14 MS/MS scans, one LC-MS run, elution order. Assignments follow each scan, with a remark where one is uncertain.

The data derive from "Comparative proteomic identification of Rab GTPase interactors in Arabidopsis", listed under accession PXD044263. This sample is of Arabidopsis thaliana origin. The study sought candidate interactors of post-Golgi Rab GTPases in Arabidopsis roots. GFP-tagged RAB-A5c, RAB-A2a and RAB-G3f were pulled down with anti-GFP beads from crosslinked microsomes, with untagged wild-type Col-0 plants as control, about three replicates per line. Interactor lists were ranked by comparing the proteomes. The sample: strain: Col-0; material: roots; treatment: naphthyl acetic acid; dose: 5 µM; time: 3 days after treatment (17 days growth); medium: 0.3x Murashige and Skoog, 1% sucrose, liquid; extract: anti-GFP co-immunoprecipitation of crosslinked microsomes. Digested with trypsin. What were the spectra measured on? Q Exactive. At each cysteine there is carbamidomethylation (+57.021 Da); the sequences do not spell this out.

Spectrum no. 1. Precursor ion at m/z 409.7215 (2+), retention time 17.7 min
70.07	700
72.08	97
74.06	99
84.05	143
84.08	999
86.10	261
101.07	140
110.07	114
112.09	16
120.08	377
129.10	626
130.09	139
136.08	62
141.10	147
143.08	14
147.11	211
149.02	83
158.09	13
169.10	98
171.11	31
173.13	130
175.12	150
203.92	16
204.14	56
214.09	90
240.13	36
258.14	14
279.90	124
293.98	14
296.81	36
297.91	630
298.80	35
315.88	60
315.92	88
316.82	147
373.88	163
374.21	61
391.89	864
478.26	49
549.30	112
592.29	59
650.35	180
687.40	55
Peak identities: imm(P) 70.07, imm(T) 74.06, imm(R-NH3) 112.09, a2 141.10, y1-NH3 158.09, b2 169.10, y1 175.12, y7++ 374.21, y4 478.26, y5 549.30, y6 650.35
Suggested sequence: APTATTTR
Confidence: 0.99
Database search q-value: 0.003
Observed mass: 817.428 Da

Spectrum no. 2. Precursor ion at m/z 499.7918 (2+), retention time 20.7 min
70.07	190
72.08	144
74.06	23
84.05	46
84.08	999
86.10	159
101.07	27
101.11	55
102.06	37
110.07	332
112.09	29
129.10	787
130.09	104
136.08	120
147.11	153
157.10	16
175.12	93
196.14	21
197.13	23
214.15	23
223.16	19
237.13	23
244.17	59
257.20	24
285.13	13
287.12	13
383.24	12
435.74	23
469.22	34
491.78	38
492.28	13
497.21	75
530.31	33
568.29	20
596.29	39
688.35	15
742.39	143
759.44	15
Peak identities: imm(P) 70.07, imm(V) 72.08, imm(K-NH3) 84.08, a1 101.11, imm(H) 110.07, y1-H2O 129.10, y1-NH3 130.09, y1 147.11, b2 257.20, y3 383.24, y7++ 435.74, int. PDFH 497.21, y4 530.31, y6 742.39
Suggested sequence: KKPDFHVK
Confidence: 0.98
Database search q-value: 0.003
Observed mass: 997.569 Da

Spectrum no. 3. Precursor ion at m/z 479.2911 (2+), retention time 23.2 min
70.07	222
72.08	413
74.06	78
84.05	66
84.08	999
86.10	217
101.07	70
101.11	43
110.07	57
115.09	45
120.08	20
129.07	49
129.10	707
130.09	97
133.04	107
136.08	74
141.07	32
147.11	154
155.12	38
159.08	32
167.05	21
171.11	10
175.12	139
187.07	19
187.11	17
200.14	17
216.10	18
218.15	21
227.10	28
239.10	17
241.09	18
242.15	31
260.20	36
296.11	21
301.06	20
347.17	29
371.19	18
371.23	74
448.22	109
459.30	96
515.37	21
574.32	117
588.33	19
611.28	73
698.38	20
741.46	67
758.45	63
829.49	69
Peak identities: imm(V) 72.08, imm(E-H2O) 84.05, imm(K-NH3) 84.08, imm(L/I) 86.10, imm(Q) 101.07, a1 101.11, y1-H2O 129.10, y1-NH3 130.09, y1 147.11, b2 200.14, int. AAV 242.15, y2 260.20, int. AAVE 371.19, y3-NH3 371.23, y4 459.30, y5 588.33, b7 698.38, y7 758.45, y8 829.49
Suggested sequence: KAAVEAQLK
Confidence: 0.99
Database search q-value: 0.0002
Observed mass: 956.568 Da

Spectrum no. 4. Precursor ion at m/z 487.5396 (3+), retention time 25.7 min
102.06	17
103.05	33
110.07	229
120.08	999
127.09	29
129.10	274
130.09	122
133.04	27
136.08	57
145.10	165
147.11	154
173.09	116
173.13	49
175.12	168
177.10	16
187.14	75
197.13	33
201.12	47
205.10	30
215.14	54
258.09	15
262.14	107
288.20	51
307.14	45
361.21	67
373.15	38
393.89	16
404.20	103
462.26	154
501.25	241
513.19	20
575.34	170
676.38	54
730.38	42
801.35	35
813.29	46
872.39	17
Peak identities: imm(E) 102.06, imm(H) 110.07, imm(F) 120.08, y1-H2O 129.10, y1-NH3 130.09, imm(C(cam)) 133.04, y1 147.11, a2 177.10, b2 205.10, int. PC 258.09, y2 307.14, y3 404.20, y4 501.25, y7 801.35, y8 872.39
Suggested sequence: FGSCHAGENPPCK
Confidence: 0.99
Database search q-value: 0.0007
Observed mass: 1459.597 Da

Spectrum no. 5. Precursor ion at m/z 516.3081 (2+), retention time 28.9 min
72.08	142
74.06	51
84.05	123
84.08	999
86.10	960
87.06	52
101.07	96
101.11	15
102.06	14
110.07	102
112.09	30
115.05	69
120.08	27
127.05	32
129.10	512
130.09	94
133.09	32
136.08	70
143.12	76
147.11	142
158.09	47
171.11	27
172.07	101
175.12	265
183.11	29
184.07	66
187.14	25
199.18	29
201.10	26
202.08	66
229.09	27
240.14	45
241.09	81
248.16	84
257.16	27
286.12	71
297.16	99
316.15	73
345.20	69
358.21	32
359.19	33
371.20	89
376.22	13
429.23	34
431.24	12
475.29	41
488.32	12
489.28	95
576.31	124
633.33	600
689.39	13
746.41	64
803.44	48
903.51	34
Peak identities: imm(V) 72.08, imm(T) 74.06, imm(Q-NH3) 84.05, imm(K-NH3) 84.08, imm(L/I) 86.10, imm(Q) 101.07, a1 101.11, y1-H2O 129.10, y1-NH3 130.09, y1 147.11, y2 248.16, int. SDL 316.15, y3-H2O 358.21, y3-NH3 359.19, y3 376.22, int. SDLL 429.23, y4 475.29, y8 903.51
Suggested sequence: KSDLLVQTK
Confidence: 0.98
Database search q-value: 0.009
Observed mass: 1030.602 Da

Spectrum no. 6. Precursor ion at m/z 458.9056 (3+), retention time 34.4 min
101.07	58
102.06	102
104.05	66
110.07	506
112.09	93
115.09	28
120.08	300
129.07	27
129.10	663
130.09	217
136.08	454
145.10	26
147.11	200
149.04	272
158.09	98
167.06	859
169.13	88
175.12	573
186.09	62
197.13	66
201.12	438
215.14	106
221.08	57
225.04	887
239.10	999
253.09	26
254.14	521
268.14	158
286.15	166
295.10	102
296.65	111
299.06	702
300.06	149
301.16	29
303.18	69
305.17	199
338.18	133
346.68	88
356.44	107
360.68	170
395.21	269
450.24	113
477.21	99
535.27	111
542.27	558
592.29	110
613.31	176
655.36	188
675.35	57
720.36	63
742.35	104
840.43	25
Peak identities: imm(Q) 101.07, imm(H) 110.07, imm(R-NH3) 112.09, imm(F) 120.08, imm(Y) 136.08, y1-NH3 158.09, y1 175.12, b5++ 268.14, b6++ 296.65, b3 301.16, y2 338.18, b7++ 360.68, y3 395.21, b5 535.27, y4 542.27, b6 592.29, y5 655.36, b7 720.36, y7 840.43
Suggested sequence: GSRPHGQIFGYR
Confidence: 0.99
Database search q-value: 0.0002
Observed mass: 1373.695 Da

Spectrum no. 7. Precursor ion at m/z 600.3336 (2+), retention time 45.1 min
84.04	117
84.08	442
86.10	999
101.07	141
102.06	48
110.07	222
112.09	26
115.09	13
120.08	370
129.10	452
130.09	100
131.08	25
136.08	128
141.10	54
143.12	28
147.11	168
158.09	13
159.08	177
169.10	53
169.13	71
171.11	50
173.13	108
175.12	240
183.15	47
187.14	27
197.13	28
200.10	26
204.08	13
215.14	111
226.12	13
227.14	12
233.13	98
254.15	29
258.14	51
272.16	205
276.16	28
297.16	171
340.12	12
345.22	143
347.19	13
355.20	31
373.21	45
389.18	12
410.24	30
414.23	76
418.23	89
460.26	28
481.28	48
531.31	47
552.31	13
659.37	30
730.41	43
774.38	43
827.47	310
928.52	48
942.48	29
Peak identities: imm(E-H2O) 84.04, imm(K-NH3) 84.08, imm(L/I) 86.10, imm(Q) 101.07, imm(E) 102.06, y1-H2O 129.10, y1-NH3 130.09, a2 131.08, int. PA-CO 141.10, int. GL-CO 143.12, y1 147.11, b2 159.08, int. PA 169.10, int. GL 171.11, int. LT-CO 187.14, int. LT-H2O 197.13, int. AQ 200.10, int. LT 215.14, b3-H2O 254.15, y2-H2O 258.14, b3 272.16, y2 276.16, int. PAQ 297.16, y3 347.19, b4-H2O 355.20, b4 373.21, int. PAQL 410.24, y8++ 414.23, y4 418.23, int. PAQLA 481.28, y5 531.31, int. PAQLAA 552.31, y6 659.37, y7 730.41, y8 827.47, y9 928.52
Suggested sequence: TGLTPAQLAAEK
Confidence: 0.99
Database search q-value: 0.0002
Observed mass: 1198.653 Da

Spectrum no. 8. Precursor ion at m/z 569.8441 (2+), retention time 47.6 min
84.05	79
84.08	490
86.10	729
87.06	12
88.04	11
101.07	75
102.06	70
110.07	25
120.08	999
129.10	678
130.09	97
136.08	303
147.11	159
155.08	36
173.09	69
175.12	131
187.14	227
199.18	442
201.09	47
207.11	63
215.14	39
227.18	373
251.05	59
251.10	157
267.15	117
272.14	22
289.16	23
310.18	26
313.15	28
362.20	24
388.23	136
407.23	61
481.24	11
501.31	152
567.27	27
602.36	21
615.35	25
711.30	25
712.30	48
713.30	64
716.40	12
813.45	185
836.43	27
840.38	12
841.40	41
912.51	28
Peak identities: imm(K-NH3) 84.08, imm(L/I) 86.10, imm(N) 87.06, y1-H2O 129.10, y1-NH3 130.09, y1 147.11, a2 199.18, b2 227.18, int. PTN 313.15, y8++ 407.23, y5 501.31, y6 615.35, y7 716.40, y8 813.45, y9 912.51
Suggested sequence: IIVPTNPSAVK
Confidence: 0.99
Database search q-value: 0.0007
Observed mass: 1137.674 Da

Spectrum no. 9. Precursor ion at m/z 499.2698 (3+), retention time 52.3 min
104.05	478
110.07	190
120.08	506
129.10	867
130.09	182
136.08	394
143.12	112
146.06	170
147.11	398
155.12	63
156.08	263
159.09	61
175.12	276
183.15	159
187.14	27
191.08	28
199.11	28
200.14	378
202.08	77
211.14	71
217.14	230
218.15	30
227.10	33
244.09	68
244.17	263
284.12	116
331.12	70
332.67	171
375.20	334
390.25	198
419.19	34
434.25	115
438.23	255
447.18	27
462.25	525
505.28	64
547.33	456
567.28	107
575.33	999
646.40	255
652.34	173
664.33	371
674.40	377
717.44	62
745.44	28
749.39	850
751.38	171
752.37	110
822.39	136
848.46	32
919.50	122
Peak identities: imm(F) 120.08, y1-H2O 129.10, y1-NH3 130.09, imm(Y) 136.08, y1 147.11, y2-H2O 200.14, y2 218.15, int. PEG 284.12, y6++ 332.67, a4 434.25, y4 438.23, int. PEGY 447.18, b4 462.25, a5 547.33, y5 567.28, b5 575.33, a6 646.40, y6 664.33, b6 674.40, a7 717.44, b7 745.44, y8 822.39
Suggested sequence: RASFLVASPEGYAK
Confidence: 0.99
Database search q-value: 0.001
Observed mass: 1494.788 Da
Further peaks fit a co-eluting peptide: MSNELAVPFDKSR [z=3] - y1 175.12, y3 390.25, y5 652.34, y6 749.39, y7 848.46, y8 919.50

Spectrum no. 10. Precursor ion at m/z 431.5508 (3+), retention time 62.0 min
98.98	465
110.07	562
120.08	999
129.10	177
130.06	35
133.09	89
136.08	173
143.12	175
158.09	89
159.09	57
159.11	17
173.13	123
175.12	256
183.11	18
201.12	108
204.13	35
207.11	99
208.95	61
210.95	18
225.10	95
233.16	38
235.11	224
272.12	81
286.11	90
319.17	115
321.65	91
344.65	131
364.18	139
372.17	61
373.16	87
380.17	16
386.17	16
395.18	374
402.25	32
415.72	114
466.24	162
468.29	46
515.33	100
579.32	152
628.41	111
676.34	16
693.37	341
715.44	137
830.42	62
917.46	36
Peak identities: imm(H) 110.07, imm(F) 120.08, y1-NH3 158.09, y1 175.12, a2 201.12, int. FS-CO 207.11, int. SH 225.10, int. FS 235.11, y3 319.17, y7++ 415.72, y4 466.24, y5 579.32, y6-NH3 676.34, y6 693.37, y7 830.42, y8 917.46
Suggested sequence: IDFSHNLFSGR
Confidence: 0.75
Other possibilities: LDFSHNLFSGR (0.25)
Observed mass: 1291.631 Da

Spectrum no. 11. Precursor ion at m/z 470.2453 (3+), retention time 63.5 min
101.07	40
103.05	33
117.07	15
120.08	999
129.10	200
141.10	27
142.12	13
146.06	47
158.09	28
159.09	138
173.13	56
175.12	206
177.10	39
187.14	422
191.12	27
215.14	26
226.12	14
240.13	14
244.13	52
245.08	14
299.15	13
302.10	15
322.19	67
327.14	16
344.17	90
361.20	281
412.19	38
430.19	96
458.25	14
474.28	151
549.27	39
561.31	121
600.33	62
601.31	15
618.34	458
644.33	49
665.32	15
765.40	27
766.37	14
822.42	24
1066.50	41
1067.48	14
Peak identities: imm(F) 120.08, y1-NH3 158.09, imm(W) 159.09, y1 175.12, a2 187.14, b2 215.14, int. KD 244.13, int. DE 245.08, int. DEG 302.10, y2-NH3 344.17, y2 361.20, int. KDEG 430.19, y3 474.28, y4 561.31, y5-H2O 600.33, y5-NH3 601.31, y5 618.34, b6 644.33, y6 765.40, y7 822.42, y9 1066.50
Suggested sequence: TIKDEGFGSLWR
Confidence: 0.99
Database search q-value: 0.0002
Observed mass: 1407.714 Da

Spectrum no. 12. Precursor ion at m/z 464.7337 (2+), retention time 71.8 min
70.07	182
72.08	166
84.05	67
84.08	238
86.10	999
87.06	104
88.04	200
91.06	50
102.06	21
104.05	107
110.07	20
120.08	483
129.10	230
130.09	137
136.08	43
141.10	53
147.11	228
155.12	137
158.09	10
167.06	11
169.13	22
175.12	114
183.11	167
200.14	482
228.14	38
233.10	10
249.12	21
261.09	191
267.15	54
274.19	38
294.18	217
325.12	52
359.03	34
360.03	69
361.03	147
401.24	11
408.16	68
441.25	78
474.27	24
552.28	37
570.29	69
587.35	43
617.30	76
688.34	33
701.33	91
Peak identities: imm(E-H2O) 84.05, imm(K-NH3) 84.08, imm(L/I) 86.10, a1 87.06, imm(E) 102.06, imm(M) 104.05, imm(F) 120.08, y1-H2O 129.10, y1-NH3 130.09, y1 147.11, a2 200.14, b2 228.14, int. ME-CO 233.10, int. ME 261.09, y2 294.18, int. MEF 408.16, y3 441.25, y4-H2O 552.28, y4 570.29, y5 701.33
Suggested sequence: NLMEFFK
Confidence: 0.99
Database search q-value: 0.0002
Observed mass: 927.453 Da

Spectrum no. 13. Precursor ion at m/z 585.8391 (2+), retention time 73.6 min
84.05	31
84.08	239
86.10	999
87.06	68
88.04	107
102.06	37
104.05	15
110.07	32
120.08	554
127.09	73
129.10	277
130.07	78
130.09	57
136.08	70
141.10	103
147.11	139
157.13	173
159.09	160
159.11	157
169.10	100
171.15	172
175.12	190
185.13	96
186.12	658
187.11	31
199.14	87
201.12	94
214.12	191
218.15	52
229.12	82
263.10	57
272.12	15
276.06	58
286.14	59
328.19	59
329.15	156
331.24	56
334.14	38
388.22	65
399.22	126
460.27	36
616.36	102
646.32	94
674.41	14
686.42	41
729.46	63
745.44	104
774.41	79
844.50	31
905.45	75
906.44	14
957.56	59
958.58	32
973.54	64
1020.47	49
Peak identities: imm(E-H2O) 84.05, imm(K-NH3) 84.08, imm(L/I) 86.10, a1 87.06, imm(D) 88.04, imm(E) 102.06, y1-H2O 129.10, y1-NH3 130.09, y1 147.11, int. LA-CO 157.13, int. LA 185.13, a2 186.12, y2-NH3 201.12, b2 214.12, y2 218.15, int. DI 229.12, int. VDI 328.19, b3 329.15, y3 331.24, int. DILG 399.22, y4 460.27, y6 616.36, y7 729.46, y9 957.56
Suggested sequence: NVDILGVELAK
Confidence: 0.99
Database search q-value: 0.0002
Observed mass: 1169.664 Da

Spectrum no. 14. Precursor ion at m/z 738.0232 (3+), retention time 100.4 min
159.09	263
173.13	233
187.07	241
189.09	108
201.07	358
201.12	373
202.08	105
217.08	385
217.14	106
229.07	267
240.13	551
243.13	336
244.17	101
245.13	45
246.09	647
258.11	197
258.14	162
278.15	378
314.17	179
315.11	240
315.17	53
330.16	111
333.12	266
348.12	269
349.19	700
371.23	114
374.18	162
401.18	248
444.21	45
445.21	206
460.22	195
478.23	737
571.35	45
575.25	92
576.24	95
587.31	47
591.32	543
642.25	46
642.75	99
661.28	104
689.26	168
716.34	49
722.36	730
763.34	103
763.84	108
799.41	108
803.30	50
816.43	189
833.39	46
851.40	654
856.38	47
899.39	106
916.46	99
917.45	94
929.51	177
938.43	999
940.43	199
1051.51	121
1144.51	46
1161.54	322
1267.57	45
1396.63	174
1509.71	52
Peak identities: int. SL-CO 173.13, int. TD-CO 189.09, int. SL 201.12, int. TD 217.08, int. MI-CO 217.14, b2-NH3 229.07, int. EK-H2O 240.13, int. LE 243.13, int. MI 245.13, b2 246.09, int. EK 258.14, y2 278.15, int. IEA 314.17, b3-H2O 315.11, int. NSL 315.17, int. SLE 330.16, b3 333.12, int. SEM 348.12, y3 349.19, int. LEK 371.23, int. EMI 374.18, int. MIEA 445.21, y4-H2O 460.22, y4 478.23, b5 575.25, y5 591.32, y6 722.36, b7 816.43, y7-H2O 833.39, y7 851.40, y8 938.43, y9 1051.51, b10-NH3 1144.51, b10 1161.54, y12 1396.63, y13 1509.71
Suggested sequence: MNSLEKIETDLSEMIEAMK
Confidence: 0.99
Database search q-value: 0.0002
Observed mass: 2211.048 Da